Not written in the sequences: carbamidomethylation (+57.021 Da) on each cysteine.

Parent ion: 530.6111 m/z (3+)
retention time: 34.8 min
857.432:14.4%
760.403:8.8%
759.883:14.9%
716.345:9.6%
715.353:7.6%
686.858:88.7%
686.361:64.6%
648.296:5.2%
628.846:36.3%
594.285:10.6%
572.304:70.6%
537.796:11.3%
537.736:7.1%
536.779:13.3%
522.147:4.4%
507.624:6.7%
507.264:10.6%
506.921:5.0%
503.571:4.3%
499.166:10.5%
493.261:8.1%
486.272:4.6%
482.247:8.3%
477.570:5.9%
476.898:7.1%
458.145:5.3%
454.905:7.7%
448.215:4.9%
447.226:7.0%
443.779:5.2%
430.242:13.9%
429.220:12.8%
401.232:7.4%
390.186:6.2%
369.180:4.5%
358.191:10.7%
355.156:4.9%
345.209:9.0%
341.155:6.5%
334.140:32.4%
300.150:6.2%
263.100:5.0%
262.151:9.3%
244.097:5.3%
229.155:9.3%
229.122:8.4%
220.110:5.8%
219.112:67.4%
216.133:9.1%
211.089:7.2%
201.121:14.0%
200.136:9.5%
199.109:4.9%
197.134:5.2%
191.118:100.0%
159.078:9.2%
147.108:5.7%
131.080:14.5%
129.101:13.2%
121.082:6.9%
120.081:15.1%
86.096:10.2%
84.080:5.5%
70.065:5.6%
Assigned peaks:
345.209	y3 +PTK
857.432	y9
429.220	y9²⁺
493.261	y10²⁺ +K
536.779	y11²⁺ +S
572.304	y12²⁺ +A
628.846	y13²⁺ +L
686.361	y14²⁺ +D
759.883	y15²⁺ +F
219.112	b2 +AF
334.140	b3 +D
447.226	b4 +L
129.101	y1-H2O
358.191	b7-H2O²⁺
191.118	a2
131.080	internal AS-CO
159.078	internal AS
199.109	internal TP
216.133	internal SK
263.100	internal FD
70.065	imm P
84.080	imm K-NH3
86.096	imm L/I
120.081	imm F
686.858	y14²⁺ M+1
Call: AFDLASKPEGAGTPTK (almost certain, 99%)
Modified residues: none; Mass error: +1.1 ppm; Matched intensity: 69%; Bond coverage: 8 of 15; Precursor neutral mass: 1588.811 Da; Residues whose order the peaks leave open: P8-T13, P14-K16

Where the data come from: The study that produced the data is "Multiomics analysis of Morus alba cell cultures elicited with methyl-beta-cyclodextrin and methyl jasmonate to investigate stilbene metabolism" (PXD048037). Species of origin: Morus alba. Recorded for this sample: material: suspension culture cells; extract: total protein, phenol extraction, tryptic digest; time: 24 h. Cleaved with trypsin. Recorded with CID fragmentation (instrument: 6550 iFunnel Q-TOF LC/MS).